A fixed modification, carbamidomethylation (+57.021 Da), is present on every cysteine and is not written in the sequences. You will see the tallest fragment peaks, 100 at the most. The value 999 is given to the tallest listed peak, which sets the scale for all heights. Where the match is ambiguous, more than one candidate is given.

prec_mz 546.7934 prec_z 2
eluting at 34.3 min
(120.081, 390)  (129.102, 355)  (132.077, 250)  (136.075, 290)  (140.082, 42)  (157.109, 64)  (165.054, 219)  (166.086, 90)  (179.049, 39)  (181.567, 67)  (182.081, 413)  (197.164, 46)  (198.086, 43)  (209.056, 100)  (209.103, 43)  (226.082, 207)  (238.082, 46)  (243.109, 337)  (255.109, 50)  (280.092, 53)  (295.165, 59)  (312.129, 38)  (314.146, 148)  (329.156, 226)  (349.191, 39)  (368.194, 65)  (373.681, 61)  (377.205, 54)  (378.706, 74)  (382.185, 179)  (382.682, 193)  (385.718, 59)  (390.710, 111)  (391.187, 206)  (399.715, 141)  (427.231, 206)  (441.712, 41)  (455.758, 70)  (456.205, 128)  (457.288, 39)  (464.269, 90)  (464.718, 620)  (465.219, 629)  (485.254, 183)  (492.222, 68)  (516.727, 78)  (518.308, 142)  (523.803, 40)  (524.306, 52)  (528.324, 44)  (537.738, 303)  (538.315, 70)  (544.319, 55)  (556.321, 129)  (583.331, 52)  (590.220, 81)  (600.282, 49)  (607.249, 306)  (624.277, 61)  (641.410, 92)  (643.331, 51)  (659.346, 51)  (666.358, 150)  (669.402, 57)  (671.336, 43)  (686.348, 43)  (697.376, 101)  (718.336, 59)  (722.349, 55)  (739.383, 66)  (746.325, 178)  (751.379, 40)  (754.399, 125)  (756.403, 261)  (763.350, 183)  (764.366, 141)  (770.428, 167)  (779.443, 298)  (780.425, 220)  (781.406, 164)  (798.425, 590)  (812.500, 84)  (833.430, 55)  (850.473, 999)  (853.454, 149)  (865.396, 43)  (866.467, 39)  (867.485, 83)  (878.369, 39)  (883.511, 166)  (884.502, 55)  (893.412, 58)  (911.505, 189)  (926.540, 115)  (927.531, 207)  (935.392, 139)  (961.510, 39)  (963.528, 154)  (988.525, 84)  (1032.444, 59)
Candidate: NQAIRNTIY, probability 99%
Protein: Cytoplasmic FMR1-interacting protein 2 (CYFIP2, Q96F07)
Location: 472-480
Organism: Homo sapiens
Measured neutral mass: 1091.572 Da
Residues whose order the peaks leave open: N1-Q2
Annotated peaks: imm(Y) (136.075), y1 (182.081), b2-NH3 (226.082), b2 (243.109), y2 (295.165), b3 (314.146), b6++ (349.191), b7-H2O++ (390.710), b7++ (399.715), b4 (427.231), b5 (583.331), y5 (666.358), b6 (697.376), a7 (770.428), y6 (779.443), b7 (798.425), y7 (850.473), a8 (883.511), b8 (911.505), y8-NH3 (961.510)
Likely co-fragmented peptide: RGDYDRFY (2+), giving b3 (329.156), y3 (485.254), b4 (492.222), y4 (600.282), b5 (607.249), b6 (763.350), y6 (878.369), y7 (935.392)

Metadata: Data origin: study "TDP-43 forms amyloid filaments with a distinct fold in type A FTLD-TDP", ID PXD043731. Source species: Homo sapiens. Digestion: chymotrypsin. Spectra were recorded on Orbitrap Eclipse using HCD fragmentation.